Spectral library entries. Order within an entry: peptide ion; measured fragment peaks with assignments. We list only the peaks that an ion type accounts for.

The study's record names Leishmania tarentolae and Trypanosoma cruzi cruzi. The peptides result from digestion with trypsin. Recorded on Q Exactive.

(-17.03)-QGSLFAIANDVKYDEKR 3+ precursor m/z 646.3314
(157.134) 30 int. AI-CO | (175.119) 21 y1
(185.128) 17 int. AI | (219.113) 9 int. FA
(301.114) 17 int. AND | (303.214) 27 y2
(341.181) 70 a4 | (351.166) 12 b4-H2O
(369.177) 53 b4 | (414.200) 7 int. IAND
(432.255) 14 y3 | (469.259) 13 y7²⁺
(488.250) 16 a5 | (516.246) 32 b5
(547.281) 10 y4 | (583.793) 19 y9²⁺
(587.279) 12 b6 | (610.801) 9 y10-NH3²⁺
(619.312) 68 y10²⁺ | (675.855) 52 y11²⁺
(702.858) 9 y12-NH3²⁺ | (710.345) 33 y5
(711.371) 86 y12²⁺ | (711.874) 100 y12²⁺+i
(784.908) 26 y13²⁺ | (785.407) 49 y13²⁺+i
(838.440) 32 y6 | (937.509) 20 y7
(1052.537) 10 y8 | (1166.575) 12 y9
(1237.614) 14 y10
Match confidence: 99%

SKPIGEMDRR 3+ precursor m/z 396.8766
(84.081) 34 imm. K-NH3 | (112.087) 6 imm. R-NH3
(129.112) 8 imm. R | (166.113) 6 y2²⁺
(171.113) 5 int. IG | (175.118) 18 y1
(198.123) 5 b2-H2O | (216.134) 8 b2
(325.168) 6 y8³⁺ | (331.220) 19 y2
(382.179) 10 y6²⁺ | (438.722) 23 y7²⁺
(478.241) 6 y8-H2O²⁺ | (487.247) 100 y8²⁺
Match confidence: 99%

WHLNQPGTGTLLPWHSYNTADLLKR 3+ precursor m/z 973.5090
(296.151) 7 a2 | (324.145) 100 b2
(437.230) 40 b3 | (493.251) 6 int. HLNQ
(529.382) 27 y4 | (551.272) 12 b4
(659.349) 22 y11²⁺ | (662.305) 10 b5-NH3
(679.332) 35 b5 | (791.912) 8 y13-H2O²⁺
(800.917) 45 y13²⁺ | (857.455) 12 y14²⁺
(911.484) 8 y24³⁺ | (967.831) 9 prec-NH3³⁺
(1093.601) 18 y9 | (1112.081) 7 y20-NH3²⁺
(1120.596) 57 y20²⁺ | (1180.635) 48 y10
(1205.614) 11 b11 | (1241.652) 18 y22²⁺
(1289.682) 9 y23-NH3²⁺ | (1298.194) 30 y23²⁺
(1300.683) 7 b12-H2O | (1301.670) 9 b12-NH3
(1317.689) 28 y11 | (1318.694) 36 b12
(1503.781) 10 y12 | (1600.828) 94 y13
(1713.894) 11 y14
Match confidence: 99%